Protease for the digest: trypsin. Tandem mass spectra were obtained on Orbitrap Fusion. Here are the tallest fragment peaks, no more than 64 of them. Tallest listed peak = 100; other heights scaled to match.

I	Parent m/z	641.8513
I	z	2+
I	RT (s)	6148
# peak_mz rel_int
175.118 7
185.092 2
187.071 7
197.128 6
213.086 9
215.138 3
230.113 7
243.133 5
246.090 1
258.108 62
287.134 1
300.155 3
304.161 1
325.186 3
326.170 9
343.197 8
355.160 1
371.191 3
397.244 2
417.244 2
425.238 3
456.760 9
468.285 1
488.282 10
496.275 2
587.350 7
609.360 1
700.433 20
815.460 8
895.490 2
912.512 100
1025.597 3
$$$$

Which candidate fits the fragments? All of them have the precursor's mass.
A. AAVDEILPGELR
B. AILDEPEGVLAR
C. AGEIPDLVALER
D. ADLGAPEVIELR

Candidate C, AGEIPDLVALER.

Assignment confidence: very strong, 99%
Matched peaks: 175.12 y1, 185.09 internal-PD-CO, 187.07 internal-GE, 213.09 internal-PD, 215.14 internal-EI-CO, 230.11 a3, 243.13 internal-EI, 258.11 b3, 287.13 y2-NH3, 300.16 internal-GEI, 304.16 y2, 326.17 internal-IPD, 343.20 a4, 371.19 b4, 417.24 y3, 425.24 internal-PDLV, 456.76 y8^2, 488.28 y4, 496.28 internal-PDLVA, 587.35 y5, 609.36 internal-PDLVAL, 700.43 y6, 815.46 y7, 895.49 y8-NH3, 912.51 y8, 1025.60 y9